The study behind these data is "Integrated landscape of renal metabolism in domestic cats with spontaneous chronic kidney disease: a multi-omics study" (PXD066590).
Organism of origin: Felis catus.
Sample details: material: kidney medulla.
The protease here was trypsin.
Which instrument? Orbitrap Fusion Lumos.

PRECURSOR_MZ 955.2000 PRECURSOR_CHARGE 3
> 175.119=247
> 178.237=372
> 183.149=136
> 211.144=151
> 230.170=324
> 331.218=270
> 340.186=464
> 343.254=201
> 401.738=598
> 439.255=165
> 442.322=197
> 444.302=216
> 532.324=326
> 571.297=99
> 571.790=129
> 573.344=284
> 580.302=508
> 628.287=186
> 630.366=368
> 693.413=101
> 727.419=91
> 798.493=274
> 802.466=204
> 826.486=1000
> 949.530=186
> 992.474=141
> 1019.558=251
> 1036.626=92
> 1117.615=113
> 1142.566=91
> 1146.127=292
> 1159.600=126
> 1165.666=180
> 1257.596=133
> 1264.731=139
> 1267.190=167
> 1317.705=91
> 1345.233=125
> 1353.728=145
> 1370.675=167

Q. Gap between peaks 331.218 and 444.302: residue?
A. That is a gap of 113.084, so it matches leucine or isoleucine (L/I) (residue mass 113.084).

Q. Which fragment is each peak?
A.
175.119  y1 +R
532.324  y4 +PIF
802.466  y6 +NR
401.738  y6++
1159.600  y9 +QND
580.302  y9++
1019.558  y17++
1117.615  y19++ +PV
1146.127  y20++ +G
1267.190  y22++ +LE
331.218  b1 +(tmt)-T
444.302  b2 +L
573.344  b3 +E
630.366  b4 +G
727.419  b5 +P
826.486  b6 +V
1036.626  b8 +PL
1165.666  b9 +E
1264.731  b10 +V
1345.233  b22++
1142.566  y9-NH3
571.297  y9-H2O++
571.790  y9-NH3++
1257.596  y10-NH3
1370.675  y11-NH3
798.493  a6
949.530  precursor-NH3+++
183.149  PL-CO internal
211.144  PL internal
340.186  PLE internal
439.255  VPLE internal
230.170  whole tag

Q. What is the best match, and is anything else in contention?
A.
1) (tmt)-TLEGPVPLEVIVIDQNDNRPIFR [0.99]

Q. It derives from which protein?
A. Cadherin-13 (CDH13, A0ABI7WFR5), residues 228 to 250.

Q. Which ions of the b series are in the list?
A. b1, b2, b3, b4, b5, b6, b8, b9, b10 and b22.